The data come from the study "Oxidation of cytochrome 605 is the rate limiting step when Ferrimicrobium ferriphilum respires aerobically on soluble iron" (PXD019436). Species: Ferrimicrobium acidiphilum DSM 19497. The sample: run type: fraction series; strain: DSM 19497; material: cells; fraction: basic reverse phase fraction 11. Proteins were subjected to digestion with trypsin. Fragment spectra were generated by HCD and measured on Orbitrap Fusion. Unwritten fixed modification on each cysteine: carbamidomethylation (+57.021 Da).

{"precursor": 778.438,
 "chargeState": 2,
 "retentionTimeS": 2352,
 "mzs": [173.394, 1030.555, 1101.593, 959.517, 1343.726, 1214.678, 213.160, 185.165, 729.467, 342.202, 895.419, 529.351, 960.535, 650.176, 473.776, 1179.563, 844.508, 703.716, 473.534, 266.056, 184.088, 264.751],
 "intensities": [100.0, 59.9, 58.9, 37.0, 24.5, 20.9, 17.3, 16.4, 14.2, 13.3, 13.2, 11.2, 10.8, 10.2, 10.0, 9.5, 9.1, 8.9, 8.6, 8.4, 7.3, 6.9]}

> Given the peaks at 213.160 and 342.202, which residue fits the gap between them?
Difference 129.042, in line with glutamate (E) (residue mass 129.043).

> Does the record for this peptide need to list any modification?
No, none.

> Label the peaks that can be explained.
185.165 is a2; 213.160 is b2; 342.202 is b3; 529.351 is y5; 729.467 is y7; 959.517 is y9; 1030.555 is y10; 1101.593 is y11; 1214.678 is y12; 1343.726 is y13

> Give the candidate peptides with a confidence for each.
VLELAADDSLGILAR
Match confidence: near certain

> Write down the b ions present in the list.
b2 and b3.